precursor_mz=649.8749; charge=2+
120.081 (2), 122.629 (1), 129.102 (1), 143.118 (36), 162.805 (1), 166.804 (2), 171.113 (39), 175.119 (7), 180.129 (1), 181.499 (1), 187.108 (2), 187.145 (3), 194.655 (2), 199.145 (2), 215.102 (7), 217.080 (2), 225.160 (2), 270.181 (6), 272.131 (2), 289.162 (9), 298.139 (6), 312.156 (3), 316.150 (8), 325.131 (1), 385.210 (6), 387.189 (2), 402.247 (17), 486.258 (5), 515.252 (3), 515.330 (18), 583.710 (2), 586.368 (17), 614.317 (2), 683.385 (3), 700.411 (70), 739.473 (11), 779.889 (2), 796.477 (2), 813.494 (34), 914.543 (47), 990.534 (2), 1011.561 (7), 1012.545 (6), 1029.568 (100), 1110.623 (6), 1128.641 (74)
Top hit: AVVDTLNAIINR
Confidence in the match: 99%
Alternative assignments: -
Mods: none | Elemental formula: C56H99N17O18 | Share of listed intensity explained: 91% | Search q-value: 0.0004 | Neutral mass: 1297.735 Da | Specificity: one end was not made by the enzyme
Peak assignments: 175.119 is y1, 289.162 is y2, 402.247 is y3, 515.330 is y4, 586.368 is y5, 700.411 is y6, 813.494 is y7, 914.543 is y8, 1029.568 is y9, 1128.641 is y10, 171.113 is b2, 270.181 is b3, 385.210 is b4, 486.258 is b5, 683.385 is y6-NH3, 1011.561 is y9-H2O, 1012.545 is y9-NH3, 1110.623 is y10-H2O, 143.118 is a2, 187.108 is internal-VD-CO, 199.145 is internal-VV, 215.102 is internal-VD, 298.139 is internal-VDT-H2O, 316.150 is internal-VDT

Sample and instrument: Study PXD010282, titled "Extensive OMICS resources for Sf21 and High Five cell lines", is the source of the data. Species listed for the study: Spodoptera frugiperda and Trichoplusia ni. Conditions of this sample: strain: High Five; material: cells; extract: tryptic peptides, high pH reversed-phase prefractionated; method: MaxQuant Andromeda peak list, HCD FTMS. For digestion, trypsin was used. Charge deconvolution was applied to those fragments whose charge was readable.